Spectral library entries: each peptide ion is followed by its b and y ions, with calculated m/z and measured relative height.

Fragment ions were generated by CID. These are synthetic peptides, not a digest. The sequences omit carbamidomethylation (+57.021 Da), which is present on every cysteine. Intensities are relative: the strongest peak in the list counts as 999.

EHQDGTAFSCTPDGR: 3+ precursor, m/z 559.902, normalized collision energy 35
175.119:35 "y1+"
198.087:12 "b3++"
222.614:67 "y4++"
232.140:142 "y2+"
267.109:43 "b2+"
273.138:67 "y5++"
284.112:50 "b5++"
347.167:58 "y3+"
353.153:145 "y6++"
370.154:92 "b7++"
395.167:37 "b3+"
396.669:281 "y7++"
443.688:191 "b8++"
444.220:999 "y4+"
470.203:345 "y8++"
487.204:363 "b9++"
505.722:137 "y9++"
545.268:662 "y5+"
567.216:233 "b5+"
567.219:233 "b10++"
584.756:20 "y11++"
617.743:659 "b11++"
642.270:6 "y12++"
666.270:16 "b12++"
668.263:100 "b6+"
705.298:491 "y6+"
706.299:139 "y13++"
723.783:119 "b13++"
739.301:407 "b7+"
752.294:52 "b14++"
774.828:82 "y14++"
792.331:473 "y7+"
886.369:269 "b8+"
939.399:57 "y8+"
973.401:113 "b9+"
1133.432:11 "b10+"
1234.479:52 "b11+"

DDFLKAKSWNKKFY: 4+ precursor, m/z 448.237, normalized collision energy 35
182.081:27 "y1+"
195.785:1 "y4+++"
229.126:1 "y3++"
231.061:49 "b2+"
233.799:2 "y5+++"
273.485:1 "b7+++"
293.173:4 "y4++"
295.825:2 "y6+++"
302.496:1 "b8+++"
324.836:3 "y7+++"
329.150:12 "y2+"
350.195:4 "y5++"
364.522:2 "b9+++"
367.534:4 "y8+++"
378.130:11 "b3+"
391.213:107 "y9+++"
402.536:1 "b10+++"
433.912:50 "y10+++"
443.235:1 "y6++"
445.235:1 "b11+++"
453.240:1 "b8++"
457.245:8 "y3+"
471.606:212 "y11+++"
486.751:39 "y7++"
487.933:17 "b12+++"
491.214:4 "b4+"
520.629:999 "y12+++"
536.956:109 "b13+++"
550.798:8 "y8++"
558.972:242 "y13+++"
585.340:14 "y4+"
586.317:60 "y9++"
603.301:1 "b10++"
619.309:1 "b5+"
650.364:56 "y10++"
667.349:2 "b11++"
690.346:12 "b6+"
699.382:15 "y5+"
706.906:9 "y11++"
731.396:4 "b12++"
818.441:1 "b7+"
837.954:1 "y13++"
885.462:1 "y6+"
972.494:1 "y7+"
1171.626:1 "y9+"

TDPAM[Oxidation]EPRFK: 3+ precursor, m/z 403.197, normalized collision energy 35
147.113:1 "y1+"
217.082:138 "b2+"
274.171:6 "y4++"
294.181:1 "y2+"
314.135:1 "b3+"
338.692:1 "y5++"
385.172:22 "b4+"
412.210:1 "y6++"
447.729:6 "y7++"
457.705:1 "b8++"
496.255:999 "y8++"
531.240:1 "b9++"
532.207:1 "b5+"
547.335:1 "y4+"
553.769:13 "y9++"
661.250:2 "b6+"
676.378:1 "y5+"
758.303:1 "b7+"
823.413:1 "y6+"

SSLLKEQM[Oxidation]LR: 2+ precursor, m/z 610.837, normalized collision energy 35
175.071:28 "b2+"
175.119:28 "y1+"
265.171:13 "b5++"
288.155:317 "b3+"
288.203:317 "y2+"
401.239:154 "b4+"
410.721:257 "y6++"
435.238:157 "y3+"
467.239:350 "b8++"
467.263:350 "y7++"
523.781:345 "b9++"
523.805:345 "y8++"
529.334:49 "b5+"
563.297:352 "y4+"
567.321:168 "y9++"
658.377:122 "b6+"
692.340:999 "y5+"
786.436:51 "b7+"
820.435:659 "y6+"
933.471:208 "b8+"
933.519:208 "y7+"
1046.555:82 "b9+"
1046.603:82 "y8+"

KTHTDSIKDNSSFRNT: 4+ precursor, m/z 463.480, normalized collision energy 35
184.108:15 "b3++"
195.099:16 "b5+++"
224.110:7 "b6+++"
230.150:33 "b2+"
234.632:27 "b4++"
261.805:35 "b7+++"
269.143:74 "y4++"
292.145:133 "b5++"
312.659:104 "y5++"
335.661:40 "b6++"
356.175:59 "y6++"
367.209:108 "b3+"
390.210:257 "y3+"
392.203:215 "b7++"
394.535:44 "y10+++"
409.870:122 "b11+++"
423.546:196 "y11+++"
461.888:1 "y12+++"
468.257:35 "b4+"
470.710:32 "y8++"
495.571:89 "y13+++"
513.764:175 "b9++"
534.757:156 "y9++"
537.278:999 "y4+"
541.257:80 "y14+++"
570.786:184 "b10++"
574.940:359 "y15+++"
577.952:645 "b15+++"
583.283:94 "b5+"
591.299:102 "y10++"
614.302:168 "b11++"
624.310:314 "y5+"
634.815:769 "y11++"
657.818:97 "b12++"
670.315:22 "b6+"
692.329:122 "y12++"
711.342:91 "y6+"
731.352:16 "b13++"
742.852:22 "y13++"
783.400:47 "b7+"
809.403:9 "b14++"
811.382:10 "y14++"
825.385:43 "y7+"
866.424:2 "b15++"
911.495:11 "b8+"
940.412:11 "y8+"
1026.521:2 "b9+"
1068.507:1 "y9+"
1140.564:2 "b10+"
1181.591:1 "y10+"

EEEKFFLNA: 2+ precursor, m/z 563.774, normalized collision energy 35
204.098:999 "y2+"
259.092:74 "b2+"
317.182:781 "y3+"
332.153:4 "b5++"
370.211:236 "y6++"
388.135:31 "b3+"
405.687:9 "b6++"
434.732:63 "y7++"
462.229:25 "b7++"
464.250:606 "y4+"
499.253:115 "y8++"
516.230:56 "b4+"
519.251:669 "b8++"
611.319:473 "y5+"
663.298:89 "b5+"
739.414:278 "y6+"
810.367:182 "b6+"
868.456:284 "y7+"
923.451:434 "b7+"
997.499:5 "y8+"

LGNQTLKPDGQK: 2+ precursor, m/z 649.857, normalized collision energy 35
275.171:7 "y2+"
285.156:51 "b3+"
332.193:480 "y3+"
378.224:3 "b7++"
393.229:4 "y7++"
413.214:78 "b4+"
443.753:5 "y8++"
447.220:31 "y4+"
484.264:4 "b9++"
507.783:76 "y9++"
512.775:15 "b10++"
514.262:67 "b5+"
544.273:999 "y5+"
564.804:237 "y10++"
576.804:49 "b11++"
593.315:469 "y11++"
627.346:228 "b6+"
672.367:426 "y6+"
755.441:159 "b7+"
785.452:324 "y7+"
852.494:28 "b8+"
886.499:383 "y8+"
967.521:672 "b9+"
1014.558:45 "y9+"
1024.542:40 "b10+"
1128.601:7 "y10+"
1152.601:141 "b11+"
1185.622:6 "y11+"

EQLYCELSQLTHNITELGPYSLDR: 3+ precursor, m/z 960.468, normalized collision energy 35
290.146:10 "y2+"
327.166:4 "y5++"
375.693:18 "y6++"
403.230:23 "y3+"
404.203:2 "y7++"
460.745:26 "y8++"
490.262:26 "y4+"
534.256:74 "b4+"
632.333:12 "y11++"
653.325:16 "y5+"
689.354:15 "y12++"
750.378:651 "y6+"
757.884:89 "y13++"
807.400:999 "y7+"
808.407:454 "y14++"
808.872:454 "b13++"
823.329:18 "b6+"
864.949:30 "y15++"
865.414:199 "b14++"
915.938:84 "b15++"
920.484:282 "y8+"
928.979:156 "y16++"
936.413:60 "b7+"
972.495:152 "y17++"
980.459:175 "b16++"
1023.445:46 "b8+"
1029.037:150 "y18++"
1049.526:121 "y9+"
1114.039:10 "b19++"
1150.574:234 "y10+"
1151.504:130 "b9+"
1239.086:12 "b21++"
1263.658:11 "y11+"
1365.635:26 "b11+"
1377.701:12 "y12+"
1502.694:3 "b12+"
1616.737:4 "b13+"
1728.891:8 "y15+"
1729.821:27 "b14+"
1959.912:4 "b16+"

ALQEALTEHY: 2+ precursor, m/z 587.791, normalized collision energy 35
182.081:54 "y1+"
185.128:59 "b2+"
313.187:139 "b3+"
319.140:81 "y2+"
367.179:26 "y6++"
442.230:219 "b4+"
448.183:174 "y3+"
495.730:881 "y8++"
497.254:438 "b9++"
513.267:291 "b5+"
549.230:999 "y4+"
552.272:60 "y9++"
626.351:595 "b6+"
662.314:457 "y5+"
727.398:122 "b7+"
733.352:371 "y6+"
856.441:44 "b8+"
862.394:461 "y7+"
990.453:237 "y8+"
993.500:197 "b9+"

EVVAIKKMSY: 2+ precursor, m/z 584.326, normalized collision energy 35
182.081:57 "y1+"
229.118:148 "b2+"
269.113:149 "y2+"
320.705:4 "b6++"
328.187:82 "b3+"
385.217:60 "y6++"
399.224:129 "b4+"
400.154:46 "y3+"
420.736:177 "y7++"
450.273:16 "b8++"
470.270:999 "y8++"
493.789:175 "b9++"
512.308:61 "b5+"
519.804:165 "y9++"
528.249:209 "y4+"
640.403:8 "b6+"
656.344:542 "y5+"
768.498:56 "b7+"
769.428:360 "y6+"
840.465:486 "y7+"
899.538:114 "b8+"
939.533:259 "y8+"
986.570:56 "b9+"
1038.602:2 "y9+"